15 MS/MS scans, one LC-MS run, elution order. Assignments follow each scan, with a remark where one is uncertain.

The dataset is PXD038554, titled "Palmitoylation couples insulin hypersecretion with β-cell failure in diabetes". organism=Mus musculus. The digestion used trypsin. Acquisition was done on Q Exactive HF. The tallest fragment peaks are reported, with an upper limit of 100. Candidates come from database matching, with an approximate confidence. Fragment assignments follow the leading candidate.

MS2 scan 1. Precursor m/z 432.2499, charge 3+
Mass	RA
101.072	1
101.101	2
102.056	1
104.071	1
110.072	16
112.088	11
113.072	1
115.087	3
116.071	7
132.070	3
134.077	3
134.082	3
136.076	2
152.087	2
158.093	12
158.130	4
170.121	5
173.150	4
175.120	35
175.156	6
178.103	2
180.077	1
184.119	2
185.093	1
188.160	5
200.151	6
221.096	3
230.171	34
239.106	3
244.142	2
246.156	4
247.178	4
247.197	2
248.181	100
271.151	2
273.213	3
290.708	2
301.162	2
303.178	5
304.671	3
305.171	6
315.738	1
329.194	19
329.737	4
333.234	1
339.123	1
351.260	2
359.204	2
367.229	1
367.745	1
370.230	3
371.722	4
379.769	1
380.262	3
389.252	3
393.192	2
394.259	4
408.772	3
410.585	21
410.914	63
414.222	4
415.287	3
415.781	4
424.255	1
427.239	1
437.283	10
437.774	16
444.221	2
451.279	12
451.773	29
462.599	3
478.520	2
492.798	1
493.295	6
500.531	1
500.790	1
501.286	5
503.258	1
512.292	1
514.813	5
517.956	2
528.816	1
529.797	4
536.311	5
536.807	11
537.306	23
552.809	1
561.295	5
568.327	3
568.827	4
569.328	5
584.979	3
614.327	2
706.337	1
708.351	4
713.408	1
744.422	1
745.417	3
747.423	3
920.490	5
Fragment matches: 102.06 is immonium E; 112.09 is immonium R-NH3; 158.09 is y1-NH3; 175.12 is y1; 230.17 is tag ion; 246.16 is y2; 273.21 is a1; 329.19 is y3-CH4SO; 329.74 is b2++; 393.19 is y3; 394.26 is b3++; 410.91 is prec-CH4SO+++; 444.22 is y4-CH4SO; 451.77 is b4++
Best candidate: [+229.1629]-AK[+229.1629]EDM[+15.9949]AR
Confidence in the match: 35%
Alternatives: none of these - 65%

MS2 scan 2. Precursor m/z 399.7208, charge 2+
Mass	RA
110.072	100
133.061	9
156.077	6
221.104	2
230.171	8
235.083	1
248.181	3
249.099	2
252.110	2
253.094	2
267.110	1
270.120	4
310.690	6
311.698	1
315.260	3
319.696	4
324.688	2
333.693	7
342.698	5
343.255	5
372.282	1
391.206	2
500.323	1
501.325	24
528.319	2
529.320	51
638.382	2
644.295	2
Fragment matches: no assignments
Best candidate: unassigned

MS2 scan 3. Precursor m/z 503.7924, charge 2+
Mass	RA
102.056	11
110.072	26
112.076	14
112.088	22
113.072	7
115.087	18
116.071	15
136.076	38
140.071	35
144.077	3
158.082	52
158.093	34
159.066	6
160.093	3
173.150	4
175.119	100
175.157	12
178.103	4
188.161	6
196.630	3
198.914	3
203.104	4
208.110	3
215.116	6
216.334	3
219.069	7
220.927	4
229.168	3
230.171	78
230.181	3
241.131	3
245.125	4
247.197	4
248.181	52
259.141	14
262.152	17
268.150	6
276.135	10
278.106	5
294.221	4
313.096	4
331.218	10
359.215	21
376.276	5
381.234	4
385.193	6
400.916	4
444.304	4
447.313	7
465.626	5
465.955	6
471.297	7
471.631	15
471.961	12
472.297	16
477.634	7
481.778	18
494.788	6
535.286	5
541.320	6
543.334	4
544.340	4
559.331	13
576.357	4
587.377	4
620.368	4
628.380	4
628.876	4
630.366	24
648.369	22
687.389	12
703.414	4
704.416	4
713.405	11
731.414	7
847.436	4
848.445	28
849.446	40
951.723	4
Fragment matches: 102.06 is immonium E; 112.09 is immonium R-NH3; 158.09 is y1-NH3; 175.12 is y1; 230.17 is tag ion; 259.14 is y2-NH3; 268.15 is y5++; 331.22 is a1; 359.22 is b1; 444.30 is a2; 472.30 is b2; 494.79 is prec-H2O++; 535.29 is y5; 541.32 is b3-H2O; 559.33 is b3; 630.37 is b4; 648.37 is y6; 713.41 is b5-H2O; 731.41 is b5
Best candidate: [+229.1629]-ELSATTR
Confidence in the match: 75%
Alternatives: none of these - 25%

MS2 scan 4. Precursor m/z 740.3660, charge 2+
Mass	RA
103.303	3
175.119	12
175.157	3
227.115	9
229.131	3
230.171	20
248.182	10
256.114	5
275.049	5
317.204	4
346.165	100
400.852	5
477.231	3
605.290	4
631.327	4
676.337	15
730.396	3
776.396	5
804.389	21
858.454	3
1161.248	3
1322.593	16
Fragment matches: 175.12 is y1; 229.13 is y2-NH3; 230.17 is tag ion; 317.20 is b1; 477.23 is b2; 605.29 is b3; 676.34 is b4; 776.40 is a5; 804.39 is b5
Best candidate: [+229.1629]-SC[+57.0215]QAQPTTMAR
Confidence in the match: 90%
Modified residues: a TMT 6/10/11-plex tag on the N-terminus and carbamidomethylation on C2 | Formula: C56[13C]4H103N18[15N]O20S2 | Matched intensity: 34% | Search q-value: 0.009 | Source protein: Kappa-casein (CSN3, P02668) | Position in protein: 108-118

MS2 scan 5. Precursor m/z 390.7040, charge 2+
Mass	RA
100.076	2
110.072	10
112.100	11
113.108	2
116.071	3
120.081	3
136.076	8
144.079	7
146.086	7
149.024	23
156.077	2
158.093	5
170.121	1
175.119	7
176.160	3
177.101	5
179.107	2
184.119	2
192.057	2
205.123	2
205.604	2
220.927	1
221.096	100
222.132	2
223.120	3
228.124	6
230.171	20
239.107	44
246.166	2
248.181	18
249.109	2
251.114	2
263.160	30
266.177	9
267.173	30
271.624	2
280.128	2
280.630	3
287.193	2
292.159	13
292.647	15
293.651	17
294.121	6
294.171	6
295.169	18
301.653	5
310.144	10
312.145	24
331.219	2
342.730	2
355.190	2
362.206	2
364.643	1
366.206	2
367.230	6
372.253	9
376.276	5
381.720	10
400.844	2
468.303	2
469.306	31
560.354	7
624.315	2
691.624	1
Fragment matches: no assignments
Best candidate: no reliable match

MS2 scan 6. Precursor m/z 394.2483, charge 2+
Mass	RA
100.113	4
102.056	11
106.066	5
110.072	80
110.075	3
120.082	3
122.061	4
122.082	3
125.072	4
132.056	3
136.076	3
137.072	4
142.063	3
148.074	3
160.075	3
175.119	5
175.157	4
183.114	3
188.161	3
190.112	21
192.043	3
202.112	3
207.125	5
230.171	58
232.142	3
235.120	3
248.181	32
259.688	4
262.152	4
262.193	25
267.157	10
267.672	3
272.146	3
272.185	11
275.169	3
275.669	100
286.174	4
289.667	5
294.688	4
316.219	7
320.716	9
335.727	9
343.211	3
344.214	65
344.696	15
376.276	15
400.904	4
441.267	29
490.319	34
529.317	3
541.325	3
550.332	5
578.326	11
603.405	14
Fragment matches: no assignments
Best candidate: unidentified

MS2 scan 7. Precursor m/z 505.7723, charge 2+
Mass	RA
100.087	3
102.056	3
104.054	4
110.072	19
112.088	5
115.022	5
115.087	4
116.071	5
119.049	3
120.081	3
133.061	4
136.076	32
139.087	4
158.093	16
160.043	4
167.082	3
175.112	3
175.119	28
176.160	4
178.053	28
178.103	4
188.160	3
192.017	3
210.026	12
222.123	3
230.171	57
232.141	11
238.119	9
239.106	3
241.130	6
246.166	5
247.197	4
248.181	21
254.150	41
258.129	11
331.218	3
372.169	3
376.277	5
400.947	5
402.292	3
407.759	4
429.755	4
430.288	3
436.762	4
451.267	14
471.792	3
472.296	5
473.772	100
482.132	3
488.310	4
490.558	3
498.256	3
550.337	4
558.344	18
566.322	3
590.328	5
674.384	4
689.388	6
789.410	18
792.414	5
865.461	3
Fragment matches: no assignments
Best candidate: no reliable match

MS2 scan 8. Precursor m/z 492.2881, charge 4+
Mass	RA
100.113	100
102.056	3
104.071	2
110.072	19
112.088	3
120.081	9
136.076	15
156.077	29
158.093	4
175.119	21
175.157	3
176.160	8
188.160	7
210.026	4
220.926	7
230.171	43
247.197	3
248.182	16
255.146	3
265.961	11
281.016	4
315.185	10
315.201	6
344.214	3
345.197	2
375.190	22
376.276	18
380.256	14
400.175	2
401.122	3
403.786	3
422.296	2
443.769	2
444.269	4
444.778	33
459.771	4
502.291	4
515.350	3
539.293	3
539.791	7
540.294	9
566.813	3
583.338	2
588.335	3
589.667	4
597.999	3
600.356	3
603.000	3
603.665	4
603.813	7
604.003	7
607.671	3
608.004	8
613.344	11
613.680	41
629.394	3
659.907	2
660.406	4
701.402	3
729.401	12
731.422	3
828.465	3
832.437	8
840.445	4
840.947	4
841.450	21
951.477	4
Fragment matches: no assignments
Best candidate: unassigned

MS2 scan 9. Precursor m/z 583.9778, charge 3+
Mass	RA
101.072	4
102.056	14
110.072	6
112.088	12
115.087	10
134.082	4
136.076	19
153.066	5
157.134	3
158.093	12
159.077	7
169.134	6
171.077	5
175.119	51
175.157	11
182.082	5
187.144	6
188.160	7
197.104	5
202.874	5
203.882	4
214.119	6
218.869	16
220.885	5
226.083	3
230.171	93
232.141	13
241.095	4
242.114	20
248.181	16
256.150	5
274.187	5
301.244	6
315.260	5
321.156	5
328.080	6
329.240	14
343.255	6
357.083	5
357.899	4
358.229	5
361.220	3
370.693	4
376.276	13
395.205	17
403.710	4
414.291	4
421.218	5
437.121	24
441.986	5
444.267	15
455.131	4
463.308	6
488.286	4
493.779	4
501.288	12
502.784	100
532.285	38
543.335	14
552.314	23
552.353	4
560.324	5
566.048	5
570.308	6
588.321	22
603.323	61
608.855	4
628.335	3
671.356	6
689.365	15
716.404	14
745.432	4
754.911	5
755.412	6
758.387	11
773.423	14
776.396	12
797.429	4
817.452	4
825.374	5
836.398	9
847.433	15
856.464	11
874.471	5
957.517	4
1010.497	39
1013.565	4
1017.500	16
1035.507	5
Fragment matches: no assignments
Best candidate: no peptide assigned

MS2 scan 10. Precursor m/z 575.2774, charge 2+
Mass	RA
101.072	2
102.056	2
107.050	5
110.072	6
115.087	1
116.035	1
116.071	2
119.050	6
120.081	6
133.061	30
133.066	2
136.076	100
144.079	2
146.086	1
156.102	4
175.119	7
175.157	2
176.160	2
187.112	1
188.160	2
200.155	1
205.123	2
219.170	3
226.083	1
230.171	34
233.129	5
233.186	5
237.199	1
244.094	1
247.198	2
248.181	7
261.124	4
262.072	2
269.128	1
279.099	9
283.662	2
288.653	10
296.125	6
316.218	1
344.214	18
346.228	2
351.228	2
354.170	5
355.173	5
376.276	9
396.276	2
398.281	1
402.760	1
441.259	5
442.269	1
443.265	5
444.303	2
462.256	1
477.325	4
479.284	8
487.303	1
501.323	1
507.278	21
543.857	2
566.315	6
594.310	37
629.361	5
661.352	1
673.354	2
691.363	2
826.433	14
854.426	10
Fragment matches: no assignments
Best candidate: no reliable match

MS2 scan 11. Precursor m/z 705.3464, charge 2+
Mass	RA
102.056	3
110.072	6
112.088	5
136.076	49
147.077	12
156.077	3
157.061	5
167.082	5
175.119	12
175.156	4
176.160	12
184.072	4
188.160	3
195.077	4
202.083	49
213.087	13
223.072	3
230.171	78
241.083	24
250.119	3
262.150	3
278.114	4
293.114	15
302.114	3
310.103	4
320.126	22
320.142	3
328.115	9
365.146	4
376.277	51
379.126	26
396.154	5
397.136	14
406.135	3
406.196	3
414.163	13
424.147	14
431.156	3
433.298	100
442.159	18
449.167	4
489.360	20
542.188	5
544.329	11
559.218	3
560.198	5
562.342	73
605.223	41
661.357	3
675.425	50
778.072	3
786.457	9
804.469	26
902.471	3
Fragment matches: no assignments
Best candidate: no confident match

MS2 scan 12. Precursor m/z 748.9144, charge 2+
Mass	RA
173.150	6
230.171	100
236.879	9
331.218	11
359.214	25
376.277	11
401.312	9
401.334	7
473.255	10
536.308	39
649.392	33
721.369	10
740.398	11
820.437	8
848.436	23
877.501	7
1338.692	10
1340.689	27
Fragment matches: 230.17 is tag ion; 331.22 is a1; 359.21 is b1; 376.28 is y1; 473.26 is b2; 536.31 is y2; 649.39 is y3; 740.40 is prec-NH3++; 820.44 is a5; 848.44 is b5; 877.50 is y5
Best candidate: [+229.1629]-ENFEVLC[+57.0215]K[+229.1629]
Confidence in the match: 95%
Modified residues: a TMT 6/10/11-plex tag on the N-terminus, carbamidomethylation on C7 and a TMT 6/10/11-plex tag on K8 | Formula: C61[13C]8H111N13[15N]2O19S | Matched intensity: 78% | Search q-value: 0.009 | Source protein: Serotransferrin (TF, Q29443) | Position in protein: 583-590

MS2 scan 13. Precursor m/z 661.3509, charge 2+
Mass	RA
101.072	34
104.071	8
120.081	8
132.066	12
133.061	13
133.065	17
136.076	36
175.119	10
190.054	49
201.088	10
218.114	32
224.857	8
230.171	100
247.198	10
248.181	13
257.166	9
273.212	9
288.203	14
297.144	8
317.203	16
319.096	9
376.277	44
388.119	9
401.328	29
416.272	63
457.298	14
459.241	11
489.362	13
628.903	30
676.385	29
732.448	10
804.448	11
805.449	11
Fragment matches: no assignments
Best candidate: no confident match

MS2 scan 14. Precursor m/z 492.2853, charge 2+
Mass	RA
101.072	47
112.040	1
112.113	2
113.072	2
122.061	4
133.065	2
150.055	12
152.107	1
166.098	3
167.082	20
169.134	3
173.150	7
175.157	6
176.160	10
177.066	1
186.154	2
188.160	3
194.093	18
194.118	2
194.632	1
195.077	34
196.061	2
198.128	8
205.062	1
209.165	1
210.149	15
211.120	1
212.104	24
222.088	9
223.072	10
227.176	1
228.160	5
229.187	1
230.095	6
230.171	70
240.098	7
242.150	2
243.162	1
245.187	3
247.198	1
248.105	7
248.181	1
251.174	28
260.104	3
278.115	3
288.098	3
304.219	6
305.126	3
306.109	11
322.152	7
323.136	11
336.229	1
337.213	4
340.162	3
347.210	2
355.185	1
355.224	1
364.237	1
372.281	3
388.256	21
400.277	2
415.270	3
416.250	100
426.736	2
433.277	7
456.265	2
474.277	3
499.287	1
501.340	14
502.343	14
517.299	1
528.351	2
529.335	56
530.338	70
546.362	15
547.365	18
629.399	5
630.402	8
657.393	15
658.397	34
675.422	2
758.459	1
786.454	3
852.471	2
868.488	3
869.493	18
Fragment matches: no assignments
Best candidate: no reliable match

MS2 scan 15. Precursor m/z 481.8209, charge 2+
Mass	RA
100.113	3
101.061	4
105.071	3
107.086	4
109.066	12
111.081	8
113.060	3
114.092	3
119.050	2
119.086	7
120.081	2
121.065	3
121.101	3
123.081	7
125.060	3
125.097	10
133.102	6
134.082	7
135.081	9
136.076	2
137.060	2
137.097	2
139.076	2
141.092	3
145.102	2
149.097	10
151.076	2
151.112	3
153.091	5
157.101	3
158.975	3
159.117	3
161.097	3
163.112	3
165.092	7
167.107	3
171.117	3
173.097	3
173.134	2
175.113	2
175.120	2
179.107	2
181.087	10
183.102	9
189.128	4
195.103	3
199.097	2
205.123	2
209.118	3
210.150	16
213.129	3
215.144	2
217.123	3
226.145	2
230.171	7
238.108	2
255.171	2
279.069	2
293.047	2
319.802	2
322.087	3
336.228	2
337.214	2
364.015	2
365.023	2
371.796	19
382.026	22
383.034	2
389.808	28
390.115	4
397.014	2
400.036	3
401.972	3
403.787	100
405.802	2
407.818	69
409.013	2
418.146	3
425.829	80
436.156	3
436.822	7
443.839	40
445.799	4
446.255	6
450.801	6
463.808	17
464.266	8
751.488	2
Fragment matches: no assignments
Best candidate: unknown